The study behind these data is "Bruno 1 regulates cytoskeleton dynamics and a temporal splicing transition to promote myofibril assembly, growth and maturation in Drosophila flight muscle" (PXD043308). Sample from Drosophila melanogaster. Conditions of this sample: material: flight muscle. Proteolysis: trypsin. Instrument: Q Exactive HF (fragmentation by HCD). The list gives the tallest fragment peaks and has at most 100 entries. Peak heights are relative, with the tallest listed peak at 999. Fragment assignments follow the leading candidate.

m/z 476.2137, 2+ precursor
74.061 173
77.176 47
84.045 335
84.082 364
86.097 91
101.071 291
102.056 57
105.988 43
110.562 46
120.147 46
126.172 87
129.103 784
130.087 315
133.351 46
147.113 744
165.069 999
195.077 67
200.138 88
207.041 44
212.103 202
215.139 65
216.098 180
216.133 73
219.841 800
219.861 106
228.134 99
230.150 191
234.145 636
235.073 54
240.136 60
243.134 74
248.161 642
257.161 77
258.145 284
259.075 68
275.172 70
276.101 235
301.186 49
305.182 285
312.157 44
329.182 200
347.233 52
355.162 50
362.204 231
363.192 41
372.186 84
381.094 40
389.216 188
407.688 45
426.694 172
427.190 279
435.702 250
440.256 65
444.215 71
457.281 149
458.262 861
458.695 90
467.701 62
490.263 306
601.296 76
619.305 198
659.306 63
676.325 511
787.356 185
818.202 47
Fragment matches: 129.103 [y1-H2O+], 147.113 [y1+], 676.325 [y6+], 84.082 [immonium K-NH3], 84.045 [immonium E-H2O], 130.087 [y1-NH3+], 490.263 [y4+], 101.071 [immonium Q], 258.145 [y2-NH3+], 276.101 [b2+], 212.103 [b2-CH4SO+], 619.305 [y5+], 389.216 [y3+], 787.356 [y7-NH3+], 74.061 [immonium T], 372.186 [y3-NH3+], 257.161 [y2-H2O+], 601.296 [y5-H2O+], 444.215 [precursor-CH4SO++], 275.172 [y2+], 259.075 [b2-NH3+], 659.306 [y6-NH3+], 467.701 [precursor-NH3++], 102.056 [immonium E]
Interpretation: M(ox)QGETNQK
Match confidence: 0.99
Runners-up: none
Calculated mass: 950.4127 Da | Error: +0.1 ppm | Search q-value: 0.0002 | Observed mass: 950.413 Da